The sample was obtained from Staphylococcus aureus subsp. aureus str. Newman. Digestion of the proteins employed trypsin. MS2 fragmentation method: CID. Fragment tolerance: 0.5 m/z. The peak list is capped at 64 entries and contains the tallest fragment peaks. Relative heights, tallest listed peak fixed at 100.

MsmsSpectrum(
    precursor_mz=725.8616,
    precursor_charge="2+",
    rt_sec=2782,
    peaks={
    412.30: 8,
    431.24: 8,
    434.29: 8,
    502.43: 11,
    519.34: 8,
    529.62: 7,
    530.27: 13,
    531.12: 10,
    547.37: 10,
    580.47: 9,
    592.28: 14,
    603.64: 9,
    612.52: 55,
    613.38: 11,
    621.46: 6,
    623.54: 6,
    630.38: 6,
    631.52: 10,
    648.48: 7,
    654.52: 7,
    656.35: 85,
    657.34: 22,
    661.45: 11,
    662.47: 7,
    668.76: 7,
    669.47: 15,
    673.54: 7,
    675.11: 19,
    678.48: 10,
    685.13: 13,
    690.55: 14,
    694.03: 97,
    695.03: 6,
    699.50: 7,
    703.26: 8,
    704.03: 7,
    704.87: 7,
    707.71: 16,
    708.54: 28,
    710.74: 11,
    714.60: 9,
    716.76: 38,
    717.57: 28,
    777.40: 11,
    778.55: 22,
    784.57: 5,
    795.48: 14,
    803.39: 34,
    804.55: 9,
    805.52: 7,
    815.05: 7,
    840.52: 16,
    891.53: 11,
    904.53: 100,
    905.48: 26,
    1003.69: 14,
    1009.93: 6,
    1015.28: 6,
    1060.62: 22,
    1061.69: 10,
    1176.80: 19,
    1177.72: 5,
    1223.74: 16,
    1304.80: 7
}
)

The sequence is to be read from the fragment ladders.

The precursor sits at m/z 725.8616 with charge 2+, so the neutral mass is 1449.709 Da.

From the C-terminus, the y series, with water plus one proton (19.018) as its origin:
y(n) 412.30: +393.28 = a gap (residues unknown)
y(n) 656.35: +244.05 = maybe D + E, or F + P, or L/I + M, or M(+15.99) + P; order not shown
y(n) 803.39: +147.04 = F
y(n) 904.53: +101.14 = T
y(n) 1003.69: +99.16 = V
y(n) 1060.62: +56.93 = G
y(n) 1223.74: +163.12 = Y
Step from the final y ion to the whole peptide (MH+): 226.98 = maybe A + R, or K/Q + V, or L/I + N; order not shown

b-ion series, N-terminus onward, starting at 1.007 (a proton):
b(n) 547.37: +546.36 = a gap (residues unknown)
b(n) 648.48: +101.11 = T
b(n) 795.48: +147.00 = F
b(n) 1176.80: +381.32 = a gap (residues unknown)
b(n) 1304.80: +128.00 = K/Q
Step from the final b ion to the whole peptide (MH+ - H2O): 127.91 = K/Q

Across the two ladders, b 1176.80 to the complement of y 412.30: 137.38 = H

Putting the steps together: [226.98]YGVTF[244.05]H(K/Q)(K/Q). This is not a full sequence.

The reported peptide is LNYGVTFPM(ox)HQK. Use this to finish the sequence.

226.98: LN, 227.127 by calculation
244.05: PM(ox), 244.088 by calculation
The whole peptide comes to 1449.707 Da, against 1449.709 measured.

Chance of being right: 99%
Fragment annotation:
  904.53 y7
  656.35 y5
  612.52 y10++
  716.76 prec-H2O++
  803.39 y6
  905.48 y7 isotope
  1060.62 y9
  778.55 b7-NH3
  657.34 y5 isotope
  1176.80 b10
  1223.74 y10
  669.47 y11++
  795.48 b7
  1003.69 y8
  530.27 b5-NH3
  502.43 y8++
  777.40 b7-H2O
  631.52 b6-NH3
  547.37 b5
  1061.69 y9 isotope
  804.55 y6 isotope
  412.30 y3
  431.24 b4-NH3
  519.34 a5
  1304.80 b11
  648.48 b6
  630.38 b6-H2O
  1177.72 b10 isotope